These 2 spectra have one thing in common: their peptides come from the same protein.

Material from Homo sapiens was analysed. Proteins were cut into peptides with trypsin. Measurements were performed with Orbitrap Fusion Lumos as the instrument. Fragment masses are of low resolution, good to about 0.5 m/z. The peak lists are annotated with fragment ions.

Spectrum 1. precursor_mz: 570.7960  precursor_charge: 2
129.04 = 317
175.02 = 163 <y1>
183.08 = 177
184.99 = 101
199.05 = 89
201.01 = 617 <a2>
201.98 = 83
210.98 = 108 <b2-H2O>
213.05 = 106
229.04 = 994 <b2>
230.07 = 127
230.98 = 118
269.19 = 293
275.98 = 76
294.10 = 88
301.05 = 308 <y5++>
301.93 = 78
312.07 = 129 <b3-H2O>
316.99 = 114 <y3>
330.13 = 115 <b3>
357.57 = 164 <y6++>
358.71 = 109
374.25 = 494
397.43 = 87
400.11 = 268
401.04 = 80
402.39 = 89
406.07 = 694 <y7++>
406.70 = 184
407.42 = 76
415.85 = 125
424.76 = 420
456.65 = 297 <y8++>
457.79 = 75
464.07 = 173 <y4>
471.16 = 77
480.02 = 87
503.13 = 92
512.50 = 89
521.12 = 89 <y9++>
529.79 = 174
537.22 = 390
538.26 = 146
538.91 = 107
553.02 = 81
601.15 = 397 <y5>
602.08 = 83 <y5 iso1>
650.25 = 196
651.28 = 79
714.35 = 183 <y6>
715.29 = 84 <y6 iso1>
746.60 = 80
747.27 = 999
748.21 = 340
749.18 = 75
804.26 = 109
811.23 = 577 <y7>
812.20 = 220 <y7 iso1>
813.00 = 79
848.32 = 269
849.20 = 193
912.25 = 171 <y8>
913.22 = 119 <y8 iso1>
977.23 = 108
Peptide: VETPLHM[Oxidation]AAR 99%

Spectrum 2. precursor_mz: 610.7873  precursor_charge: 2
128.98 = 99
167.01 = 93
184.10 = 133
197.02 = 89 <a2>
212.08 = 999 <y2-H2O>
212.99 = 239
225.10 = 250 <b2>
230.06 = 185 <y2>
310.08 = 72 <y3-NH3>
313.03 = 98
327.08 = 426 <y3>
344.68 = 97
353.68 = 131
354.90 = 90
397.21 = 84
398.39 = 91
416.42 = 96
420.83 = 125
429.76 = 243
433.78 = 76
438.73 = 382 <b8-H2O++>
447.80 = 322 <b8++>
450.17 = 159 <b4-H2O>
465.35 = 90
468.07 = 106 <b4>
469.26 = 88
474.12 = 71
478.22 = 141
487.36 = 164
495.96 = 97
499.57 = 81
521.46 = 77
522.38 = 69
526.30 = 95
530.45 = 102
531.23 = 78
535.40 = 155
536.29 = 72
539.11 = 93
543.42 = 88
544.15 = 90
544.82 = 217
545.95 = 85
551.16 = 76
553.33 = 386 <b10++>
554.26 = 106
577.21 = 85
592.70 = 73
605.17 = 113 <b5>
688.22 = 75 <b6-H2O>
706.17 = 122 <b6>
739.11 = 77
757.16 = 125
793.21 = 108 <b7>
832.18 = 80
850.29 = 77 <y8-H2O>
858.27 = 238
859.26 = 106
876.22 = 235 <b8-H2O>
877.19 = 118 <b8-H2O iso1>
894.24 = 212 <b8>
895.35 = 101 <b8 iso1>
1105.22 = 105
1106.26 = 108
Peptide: HSKDHTSTPNP 99%

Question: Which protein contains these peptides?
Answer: Ankyrin-1 (ANK1, P16157).